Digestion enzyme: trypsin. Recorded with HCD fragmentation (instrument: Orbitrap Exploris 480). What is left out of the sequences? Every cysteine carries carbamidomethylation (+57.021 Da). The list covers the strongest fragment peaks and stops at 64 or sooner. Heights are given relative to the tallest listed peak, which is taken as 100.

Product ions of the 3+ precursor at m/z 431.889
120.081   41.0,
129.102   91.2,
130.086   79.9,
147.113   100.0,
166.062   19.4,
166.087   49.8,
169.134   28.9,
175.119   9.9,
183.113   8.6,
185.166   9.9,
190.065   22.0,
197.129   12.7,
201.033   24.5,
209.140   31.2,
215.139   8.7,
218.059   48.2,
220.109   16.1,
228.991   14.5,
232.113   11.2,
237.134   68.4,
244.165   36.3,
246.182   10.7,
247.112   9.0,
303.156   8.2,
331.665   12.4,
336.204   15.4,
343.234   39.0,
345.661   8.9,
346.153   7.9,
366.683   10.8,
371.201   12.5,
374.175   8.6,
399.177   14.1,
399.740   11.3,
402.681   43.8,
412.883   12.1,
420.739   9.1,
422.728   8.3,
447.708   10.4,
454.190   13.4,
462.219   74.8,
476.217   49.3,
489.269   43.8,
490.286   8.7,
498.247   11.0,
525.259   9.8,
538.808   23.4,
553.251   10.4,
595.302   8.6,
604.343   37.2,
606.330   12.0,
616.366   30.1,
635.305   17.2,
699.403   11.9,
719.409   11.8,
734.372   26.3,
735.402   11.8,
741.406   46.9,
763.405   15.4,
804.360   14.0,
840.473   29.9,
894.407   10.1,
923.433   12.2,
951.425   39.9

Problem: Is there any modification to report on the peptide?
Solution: No.

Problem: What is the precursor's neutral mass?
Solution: M = (m/z − 1.00728) × 3 = 1292.645 Da.

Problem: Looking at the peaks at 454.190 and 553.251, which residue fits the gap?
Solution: Between the peaks lies a gap of 99.061, matching valine (V), for which the residue mass is 99.068.

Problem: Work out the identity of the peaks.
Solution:
m/z 120.081: imm F
m/z 129.102: y1-H2O
m/z 130.086: y1-NH3
m/z 147.113: y1
m/z 169.134: internal PV-CO
m/z 190.065: a2
m/z 197.129: internal PV
m/z 209.140: internal VH-CO
m/z 218.059: b2
m/z 237.134: internal VH
m/z 246.182: y2
m/z 336.204: internal VHV
m/z 343.234: y3
m/z 345.661: b6++
m/z 371.201: y7++
m/z 374.175: b7++
m/z 399.177: internal HGGF
m/z 402.681: b8++
m/z 412.883: y11+++
m/z 420.739: y8++
m/z 454.190: b4
m/z 476.217: b9++
m/z 489.269: y9++
m/z 525.259: a5
m/z 538.808: y10++
m/z 553.251: b5
m/z 604.343: y6
m/z 741.406: y7
m/z 804.360: b8
m/z 840.473: y8
m/z 923.433: a9
m/z 951.425: b9

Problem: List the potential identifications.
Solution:
  GCVHVHGGFPVK, probability 99%